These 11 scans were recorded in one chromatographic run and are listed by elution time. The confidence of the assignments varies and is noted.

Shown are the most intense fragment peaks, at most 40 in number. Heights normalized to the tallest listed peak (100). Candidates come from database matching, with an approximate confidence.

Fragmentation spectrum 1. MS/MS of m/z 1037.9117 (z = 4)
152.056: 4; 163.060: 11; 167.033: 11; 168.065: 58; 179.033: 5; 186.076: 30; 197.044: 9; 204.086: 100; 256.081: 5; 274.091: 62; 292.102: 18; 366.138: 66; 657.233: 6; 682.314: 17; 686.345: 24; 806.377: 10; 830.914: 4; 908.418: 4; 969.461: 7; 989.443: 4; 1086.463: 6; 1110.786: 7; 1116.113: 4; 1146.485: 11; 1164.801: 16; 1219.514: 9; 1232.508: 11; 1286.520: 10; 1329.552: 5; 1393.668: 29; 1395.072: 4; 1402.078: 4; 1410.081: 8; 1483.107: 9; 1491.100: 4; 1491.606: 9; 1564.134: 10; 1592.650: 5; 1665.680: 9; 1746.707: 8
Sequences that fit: no peptide assigned

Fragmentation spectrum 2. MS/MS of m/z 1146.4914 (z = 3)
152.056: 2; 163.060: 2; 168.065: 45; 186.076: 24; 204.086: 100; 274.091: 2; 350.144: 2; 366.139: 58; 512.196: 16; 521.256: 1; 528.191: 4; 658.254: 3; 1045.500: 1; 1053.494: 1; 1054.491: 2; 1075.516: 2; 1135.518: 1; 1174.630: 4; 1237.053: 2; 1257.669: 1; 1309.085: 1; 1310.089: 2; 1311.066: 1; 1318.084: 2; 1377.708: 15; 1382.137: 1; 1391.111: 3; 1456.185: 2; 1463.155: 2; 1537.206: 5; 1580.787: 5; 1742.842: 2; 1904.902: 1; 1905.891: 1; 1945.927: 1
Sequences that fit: none found

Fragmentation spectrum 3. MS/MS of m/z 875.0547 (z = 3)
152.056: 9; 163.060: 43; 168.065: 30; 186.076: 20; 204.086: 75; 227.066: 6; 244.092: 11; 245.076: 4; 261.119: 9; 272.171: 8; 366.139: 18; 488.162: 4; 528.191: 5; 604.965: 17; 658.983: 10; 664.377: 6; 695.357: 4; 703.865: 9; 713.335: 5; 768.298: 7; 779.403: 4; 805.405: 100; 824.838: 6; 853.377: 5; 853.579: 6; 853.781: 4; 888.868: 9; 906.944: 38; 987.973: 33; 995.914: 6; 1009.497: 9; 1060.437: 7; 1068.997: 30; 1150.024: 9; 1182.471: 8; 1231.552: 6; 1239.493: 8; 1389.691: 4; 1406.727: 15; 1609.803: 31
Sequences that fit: {"GLN[Glycan:HexNAc2Hex5]LTEDTYKPR": "very likely"}
Fragment ions:
272.171: y2
664.377: y5
779.403: y6
1009.497: y8
168.065: ox HexNAc-2H2O
186.076: ox HexNAc-H2O
204.086: ox HexNAc
366.139: ox HexHexNAc
528.191: ox Hex2HexNAc
604.965: Y2+++
658.983: Y3+++
703.865: Y0++
805.405: Y1++
906.944: Y2++
987.973: Y3++
1068.997: Y4++
1150.024: Y5++
1406.727: Y0
1609.803: Y1
227.066: int(ED-H2O)
245.076: int(ED)

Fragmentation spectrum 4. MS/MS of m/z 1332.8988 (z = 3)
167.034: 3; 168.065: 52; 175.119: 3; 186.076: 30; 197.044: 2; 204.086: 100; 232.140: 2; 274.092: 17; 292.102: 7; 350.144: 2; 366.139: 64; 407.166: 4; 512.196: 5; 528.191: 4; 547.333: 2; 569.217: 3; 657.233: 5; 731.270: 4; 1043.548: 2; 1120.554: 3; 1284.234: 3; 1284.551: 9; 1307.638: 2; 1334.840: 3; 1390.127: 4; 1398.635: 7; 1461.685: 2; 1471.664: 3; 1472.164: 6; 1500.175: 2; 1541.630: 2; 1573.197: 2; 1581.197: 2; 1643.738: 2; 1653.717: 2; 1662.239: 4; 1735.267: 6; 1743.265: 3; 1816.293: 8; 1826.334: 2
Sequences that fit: unidentified

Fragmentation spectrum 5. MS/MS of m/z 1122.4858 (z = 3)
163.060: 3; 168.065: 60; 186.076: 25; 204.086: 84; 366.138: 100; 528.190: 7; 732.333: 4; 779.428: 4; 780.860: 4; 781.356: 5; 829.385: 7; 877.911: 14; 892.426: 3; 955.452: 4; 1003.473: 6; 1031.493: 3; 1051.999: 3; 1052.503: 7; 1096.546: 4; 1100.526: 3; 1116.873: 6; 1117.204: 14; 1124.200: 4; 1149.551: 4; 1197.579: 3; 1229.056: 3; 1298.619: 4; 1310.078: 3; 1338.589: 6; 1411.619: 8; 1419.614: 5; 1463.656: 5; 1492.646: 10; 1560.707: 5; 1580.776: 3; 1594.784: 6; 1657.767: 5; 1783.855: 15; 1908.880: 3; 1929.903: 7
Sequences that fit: unknown

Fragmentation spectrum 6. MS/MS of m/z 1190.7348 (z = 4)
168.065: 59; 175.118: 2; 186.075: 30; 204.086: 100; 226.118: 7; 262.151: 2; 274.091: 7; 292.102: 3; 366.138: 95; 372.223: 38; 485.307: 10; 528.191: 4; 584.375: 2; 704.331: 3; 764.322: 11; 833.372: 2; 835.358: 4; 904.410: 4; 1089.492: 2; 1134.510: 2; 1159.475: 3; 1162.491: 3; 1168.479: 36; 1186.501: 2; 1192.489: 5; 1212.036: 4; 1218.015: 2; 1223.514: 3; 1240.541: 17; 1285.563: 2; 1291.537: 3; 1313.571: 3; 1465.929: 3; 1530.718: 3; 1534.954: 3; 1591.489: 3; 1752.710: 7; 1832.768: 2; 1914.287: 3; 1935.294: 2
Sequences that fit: unidentified

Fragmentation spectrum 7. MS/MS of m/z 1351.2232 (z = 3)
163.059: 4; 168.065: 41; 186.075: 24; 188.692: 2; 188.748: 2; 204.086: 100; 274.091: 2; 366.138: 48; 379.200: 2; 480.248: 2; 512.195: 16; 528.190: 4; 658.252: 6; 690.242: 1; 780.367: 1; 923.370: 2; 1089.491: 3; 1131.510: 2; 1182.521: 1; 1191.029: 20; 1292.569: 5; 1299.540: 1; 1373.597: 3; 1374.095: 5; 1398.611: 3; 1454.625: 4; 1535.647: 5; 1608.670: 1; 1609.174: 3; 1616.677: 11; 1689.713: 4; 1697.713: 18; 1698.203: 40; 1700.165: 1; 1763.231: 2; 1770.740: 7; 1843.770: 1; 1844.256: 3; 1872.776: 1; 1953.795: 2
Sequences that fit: {"KDYGSQEDFTQVWNTTMK carrying about 1874 Da of N-glycan of unsettled composition": "very likely"}
Fragment ions:
379.200: y3
480.248: y4
780.367: y6
923.370: b8
1299.540: b11
1398.611: b12
168.065: ox HexNAc-2H2O
186.075: ox HexNAc-H2O
204.086: ox HexNAc
366.138: ox HexHexNAc
512.195: ox HexHexNAcFuc
528.190: ox Hex2HexNAc
1089.491: Y0++
1191.029: Y1++
1292.569: Y2++
1373.597: Y3++
1454.625: Y4++
1535.647: Y5++
1374.095: Y3++ isotope

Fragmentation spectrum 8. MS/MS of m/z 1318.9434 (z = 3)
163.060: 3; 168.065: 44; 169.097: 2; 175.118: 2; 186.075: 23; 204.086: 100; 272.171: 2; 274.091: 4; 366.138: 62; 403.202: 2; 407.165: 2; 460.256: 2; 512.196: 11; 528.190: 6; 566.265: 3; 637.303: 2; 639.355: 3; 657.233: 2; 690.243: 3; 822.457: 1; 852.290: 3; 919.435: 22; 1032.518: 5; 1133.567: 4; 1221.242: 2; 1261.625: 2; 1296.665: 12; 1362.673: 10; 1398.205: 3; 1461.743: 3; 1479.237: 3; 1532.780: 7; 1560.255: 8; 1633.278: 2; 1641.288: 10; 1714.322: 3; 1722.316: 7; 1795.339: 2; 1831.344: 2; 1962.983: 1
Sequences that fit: {"VNLTTNTIAVTQTLPNAAYNNR plus an N-glycan near 1566 Da; its composition is open": "very likely"}
Fragment ions:
175.118: y1
403.202: y3
566.265: y4
637.303: y5
919.435: y8
1032.518: y9
1133.567: y10
1261.625: y11
1362.673: y12
1461.743: y13
1532.780: y14
168.065: ox HexNAc-2H2O
186.075: ox HexNAc-H2O
204.086: ox HexNAc
366.138: ox HexHexNAc
512.196: ox HexHexNAcFuc
528.190: ox Hex2HexNAc
1296.665: Y1++
1398.205: Y2++
1479.237: Y3++
1560.255: Y4++
1641.288: Y5++

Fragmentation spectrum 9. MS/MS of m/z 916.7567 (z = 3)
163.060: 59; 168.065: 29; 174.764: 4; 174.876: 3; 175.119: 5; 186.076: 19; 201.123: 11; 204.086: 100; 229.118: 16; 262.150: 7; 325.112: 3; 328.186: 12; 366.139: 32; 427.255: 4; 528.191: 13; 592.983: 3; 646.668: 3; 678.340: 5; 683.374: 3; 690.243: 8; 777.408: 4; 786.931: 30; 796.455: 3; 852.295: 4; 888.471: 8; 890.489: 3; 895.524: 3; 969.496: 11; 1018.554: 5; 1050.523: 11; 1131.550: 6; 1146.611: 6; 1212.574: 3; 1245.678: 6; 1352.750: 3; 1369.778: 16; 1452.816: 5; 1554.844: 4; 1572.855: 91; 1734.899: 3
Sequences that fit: {"DLVVQQLVN[Glycan:HexNAc2Hex6]VSR": "very likely"}
Fragment ions:
175.119: y1
262.150: y2
229.118: b2
328.186: b3
427.255: b4
683.374: b6
796.455: b7
895.524: b8
201.123: a2
168.065: ox HexNAc-2H2O
186.076: ox HexNAc-H2O
204.086: ox HexNAc
366.139: ox HexHexNAc
528.191: ox Hex2HexNAc
646.668: Y3+++
786.931: Y1++
888.471: Y2++
969.496: Y3++
1050.523: Y4++
1131.550: Y5++
1369.778: Y0
1572.855: Y1

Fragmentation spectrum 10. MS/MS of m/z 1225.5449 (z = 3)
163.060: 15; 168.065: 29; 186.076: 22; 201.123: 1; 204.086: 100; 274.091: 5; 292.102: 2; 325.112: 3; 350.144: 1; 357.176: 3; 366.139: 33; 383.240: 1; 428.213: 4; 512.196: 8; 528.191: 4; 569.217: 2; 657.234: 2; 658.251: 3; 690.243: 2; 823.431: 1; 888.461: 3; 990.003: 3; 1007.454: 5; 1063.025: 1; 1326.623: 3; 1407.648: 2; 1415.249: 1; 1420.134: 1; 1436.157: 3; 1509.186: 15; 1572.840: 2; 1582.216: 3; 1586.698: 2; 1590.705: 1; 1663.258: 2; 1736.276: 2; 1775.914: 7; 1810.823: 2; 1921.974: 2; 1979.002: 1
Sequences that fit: none found

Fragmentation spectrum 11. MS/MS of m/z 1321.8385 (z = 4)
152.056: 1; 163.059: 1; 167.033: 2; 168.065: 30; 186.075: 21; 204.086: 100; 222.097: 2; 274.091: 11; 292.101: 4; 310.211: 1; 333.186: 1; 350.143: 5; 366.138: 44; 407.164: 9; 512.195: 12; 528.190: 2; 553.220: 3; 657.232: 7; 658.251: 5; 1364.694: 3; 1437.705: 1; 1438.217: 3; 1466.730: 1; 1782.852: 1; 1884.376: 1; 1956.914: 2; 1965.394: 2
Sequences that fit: no reliable match

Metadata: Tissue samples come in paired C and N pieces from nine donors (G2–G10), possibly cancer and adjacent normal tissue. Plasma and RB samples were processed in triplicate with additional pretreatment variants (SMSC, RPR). The enzyme used for digestion was trypsin. Fragmented using HCD.